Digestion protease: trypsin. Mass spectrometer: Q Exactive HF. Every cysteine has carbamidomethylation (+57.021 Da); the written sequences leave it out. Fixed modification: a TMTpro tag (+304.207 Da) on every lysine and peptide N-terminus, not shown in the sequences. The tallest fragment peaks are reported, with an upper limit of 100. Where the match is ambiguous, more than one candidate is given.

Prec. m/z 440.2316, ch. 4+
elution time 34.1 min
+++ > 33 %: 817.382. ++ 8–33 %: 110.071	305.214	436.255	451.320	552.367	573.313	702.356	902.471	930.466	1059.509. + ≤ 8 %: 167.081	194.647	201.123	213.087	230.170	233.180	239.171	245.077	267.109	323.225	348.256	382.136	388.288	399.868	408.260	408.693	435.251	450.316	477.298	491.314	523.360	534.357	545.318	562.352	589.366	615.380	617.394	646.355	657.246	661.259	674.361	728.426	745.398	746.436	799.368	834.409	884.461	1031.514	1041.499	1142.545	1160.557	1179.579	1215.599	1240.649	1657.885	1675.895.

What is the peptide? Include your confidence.
MHEDIEM[+15.9949]TK - firm, 99%

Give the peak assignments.
b4 (817.382), y1 (451.320), immonium H (110.071), b1 (436.255), a5 (902.471), b2 (573.313), b5 (930.466), b6 (1059.509), tag ion (305.214), b3 (702.356), y2 (552.367), a2 (545.318), y2-H2O (534.357), a1 (408.260), b7-CH4SO (1142.545), b6-H2O (1041.499), a3 (674.361), b4-H2O (799.368), internal HED (382.136), internal ED (245.077), a6 (1031.514), internal HE (267.109)

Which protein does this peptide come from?
Excitatory amino acid transporter 2 (Slc1a2, P31596), residues 509 to 517 (other genes whose proteins hold it: 6).

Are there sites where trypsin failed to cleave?
No site was missed.